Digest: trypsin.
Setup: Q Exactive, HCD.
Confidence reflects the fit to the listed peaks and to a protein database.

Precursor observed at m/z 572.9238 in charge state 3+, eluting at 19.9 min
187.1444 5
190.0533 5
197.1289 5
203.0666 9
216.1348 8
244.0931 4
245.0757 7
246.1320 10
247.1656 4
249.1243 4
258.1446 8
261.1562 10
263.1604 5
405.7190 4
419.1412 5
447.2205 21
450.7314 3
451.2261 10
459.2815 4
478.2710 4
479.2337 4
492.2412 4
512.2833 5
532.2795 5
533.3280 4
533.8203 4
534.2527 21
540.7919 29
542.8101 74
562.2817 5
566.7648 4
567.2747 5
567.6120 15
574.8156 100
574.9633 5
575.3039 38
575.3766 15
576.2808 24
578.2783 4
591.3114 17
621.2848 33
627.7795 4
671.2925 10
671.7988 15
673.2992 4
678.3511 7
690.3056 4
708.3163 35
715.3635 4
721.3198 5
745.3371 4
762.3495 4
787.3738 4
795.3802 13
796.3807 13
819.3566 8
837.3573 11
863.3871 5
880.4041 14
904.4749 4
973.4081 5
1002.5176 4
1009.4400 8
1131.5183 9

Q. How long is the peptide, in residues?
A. Length: 16 residues.

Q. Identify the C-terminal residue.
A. Residue: lysine (K).

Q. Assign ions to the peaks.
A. 261.1562 = y2 | 447.2205 = y4 | 534.2527 = y5 | 621.2848 = y6 | 708.3163 = y7 | 837.3573 = y8 | 216.1348 = b2 | 492.2412 = b4 | 591.3114 = b5 | 678.3511 = b6 | 880.4041 = b8 | 1009.4400 = b9 | 690.3056 = y7-H2O | 819.3566 = y8-H2O | 863.3871 = b8-NH3 | 419.1412 = int SSDE

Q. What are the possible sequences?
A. SKEFVSSDESSSGENK
P(correct): 0.99

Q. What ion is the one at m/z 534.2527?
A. m/z 534.2527 corresponds to y5, i.e. the last 5 residues (SGENK), charge 1+.

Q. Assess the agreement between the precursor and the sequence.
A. The m/z should be 572.9235 in theory, so the error is +0.6 ppm.